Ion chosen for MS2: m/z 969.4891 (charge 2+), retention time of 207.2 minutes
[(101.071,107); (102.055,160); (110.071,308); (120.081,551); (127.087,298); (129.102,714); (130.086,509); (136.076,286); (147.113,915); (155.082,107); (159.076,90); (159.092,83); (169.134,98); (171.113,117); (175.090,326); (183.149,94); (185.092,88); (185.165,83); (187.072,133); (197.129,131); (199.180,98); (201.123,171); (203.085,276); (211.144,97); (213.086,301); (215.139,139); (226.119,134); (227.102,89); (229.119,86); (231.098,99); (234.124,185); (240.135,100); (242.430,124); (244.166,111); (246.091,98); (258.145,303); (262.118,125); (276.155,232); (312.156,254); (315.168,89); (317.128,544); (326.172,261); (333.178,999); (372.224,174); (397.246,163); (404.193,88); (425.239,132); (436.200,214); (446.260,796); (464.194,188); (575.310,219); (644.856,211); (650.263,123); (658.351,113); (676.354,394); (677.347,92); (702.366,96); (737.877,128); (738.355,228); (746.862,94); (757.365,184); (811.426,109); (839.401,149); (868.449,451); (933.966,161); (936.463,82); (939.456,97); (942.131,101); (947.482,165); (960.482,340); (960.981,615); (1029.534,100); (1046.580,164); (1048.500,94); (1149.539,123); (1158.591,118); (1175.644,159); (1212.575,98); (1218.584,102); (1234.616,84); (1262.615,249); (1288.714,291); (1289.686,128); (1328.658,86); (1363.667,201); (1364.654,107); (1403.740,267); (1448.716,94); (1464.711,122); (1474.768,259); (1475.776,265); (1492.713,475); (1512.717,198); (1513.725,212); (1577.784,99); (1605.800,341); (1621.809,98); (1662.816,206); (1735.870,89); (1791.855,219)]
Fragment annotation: 147.113 (y1); 276.155 (y2); 333.178 (y3); 446.260 (y4); 575.310 (y5); 676.354 (y6); 1046.580 (y9); 1175.644 (y10); 1288.714 (y11); 644.856 (y11²⁺); 1403.740 (y12); 702.366 (y12²⁺); 1474.768 (y13); 811.426 (y14²⁺); 1735.870 (y15); 868.449 (y15²⁺); 933.966 (y16²⁺); 203.085 (b2); 317.128 (b3); 464.194 (b4); 650.263 (b6); 1048.500 (b9); 1149.539 (b10); 1262.615 (b11); 1363.667 (b12); 1492.713 (b13); 746.862 (b13²⁺); 1605.800 (b14); 1662.816 (b15); 1791.855 (b16); 129.102 (y1-H2O); 130.086 (y1-NH3); 258.145 (y2-H2O); 315.168 (y3-H2O); 658.351 (y6-H2O); 1158.591 (y10-NH3); 738.355 (b13-NH3²⁺); 175.090 (a2); 436.200 (a4); 1464.711 (a13); 960.482 (precursor-H2O²⁺); 960.981 (precursor-NH3²⁺); 159.076 (internal AD-CO); 171.113 (internal LG); 187.072 (internal AD); 197.129 (internal TI-H2O); 201.123 (internal DI-CO); 213.086 (internal TE-H2O); 215.139 (internal TI); 229.119 (internal DI); 231.098 (internal TE); 234.124 (internal NF-CO); 246.091 (internal MN); 262.118 (internal NF); 102.055 (imm E); 120.081 (imm F); 1475.776 (y13+i)
Peptide call: AMNFADIERTITELGEK, 0.99
Bonds covered: 16 of 16 | Species: Homo sapiens | Order taken from the database: none

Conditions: Biological source: Homo sapiens. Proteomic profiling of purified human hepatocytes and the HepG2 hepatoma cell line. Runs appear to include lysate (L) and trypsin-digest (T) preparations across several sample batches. Recorded for this sample: method: Q Exactive, LC-MS/MS. MS/MS fragmentation: HCD.